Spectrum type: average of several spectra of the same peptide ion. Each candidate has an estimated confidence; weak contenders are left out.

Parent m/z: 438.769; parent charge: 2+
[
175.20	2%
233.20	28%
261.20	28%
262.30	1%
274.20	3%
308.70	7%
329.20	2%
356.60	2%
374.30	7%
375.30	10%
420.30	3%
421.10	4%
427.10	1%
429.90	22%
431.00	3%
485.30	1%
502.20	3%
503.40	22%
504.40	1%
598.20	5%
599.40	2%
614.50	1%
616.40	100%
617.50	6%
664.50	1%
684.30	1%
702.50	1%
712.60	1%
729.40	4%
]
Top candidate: FLLQTVR [99%]
Modified residues: none | Elemental formula: C41H69N11O10 | Share of listed intensity explained: 89% | Bond coverage: 6 of 6 | From protein: pH-response regulator protein palA/rim20 (rim20, Q09807)
Peak labels:
- y(5), 616.40
- b(2), 261.20
- a(2), 233.20
- precursor-H2O^2+, 429.90
- y(4), 503.40
- y(3), 375.30
- b(3), 374.30
- y(5)^2+, 308.70
- y(5) isotope, 617.50
- y(6), 729.40
- b(4), 502.20
- y(2), 274.20
- y(1), 175.20
- y(4) isotope, 504.40
- b(6), 702.50

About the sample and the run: Sample species: Schizosaccharomyces pombe. The technique used to fragment the peptides was CID. The fragment scans are low resolution (about ±0.5 m/z).